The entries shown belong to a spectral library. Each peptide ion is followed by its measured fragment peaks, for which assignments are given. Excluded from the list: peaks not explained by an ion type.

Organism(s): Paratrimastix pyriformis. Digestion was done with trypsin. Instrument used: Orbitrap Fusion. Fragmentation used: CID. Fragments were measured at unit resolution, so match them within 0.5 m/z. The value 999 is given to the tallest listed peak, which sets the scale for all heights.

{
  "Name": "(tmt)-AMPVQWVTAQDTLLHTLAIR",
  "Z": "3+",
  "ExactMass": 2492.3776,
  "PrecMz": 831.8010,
  "productMz": [355.98, 359.29, 432.25, 471.96, 519.21, 521.45, 571.79, 573.32, 574.41, 628.30, 676.65, 692.34, 710.37, 711.37, 727.09, 756.38, 757.51, 770.48, 779.30, 823.72, 869.88, 936.43, 942.48, 943.38, 961.24, 1011.51, 1031.75, 1037.61, 1038.71, 1041.50, 1042.43, 1068.30, 1103.85, 1142.69, 1143.74, 1152.69, 1153.74, 1160.04, 1213.73, 1214.69, 1452.91, 1456.86, 1457.78, 1783.81],
  "i": [102, 100, 252, 482, 79, 217, 181, 434, 119, 250, 148, 100, 548, 325, 398, 999, 359, 99, 273, 796, 82, 124, 350, 174, 310, 78, 94, 230, 139, 465, 262, 134, 180, 108, 81, 215, 171, 83, 152, 92, 206, 89, 78, 81],
  "assignment": ["y6²⁺", "y3", "b2", "b6²⁺", "y9²⁺", "b7²⁺", "b8²⁺", "y5", "y5 isotope", "b4", "y12²⁺", "y6-H2O", "y6", "y6 isotope", "y13²⁺", "b5", "b5 isotope", "b12-H2O²⁺", "b12²⁺", "y7", "y15²⁺", "y8", "b6", "b6 isotope", "b15²⁺", "b16²⁺", "y18²⁺", "y9", "y9 isotope", "b7", "b7 isotope", "b17²⁺", "b18²⁺", "b8", "b8 isotope", "y10", "y10 isotope", "b19²⁺", "b9", "b9 isotope", "y13", "b11", "b11 isotope", "b14"]
}
Probability correct: 99%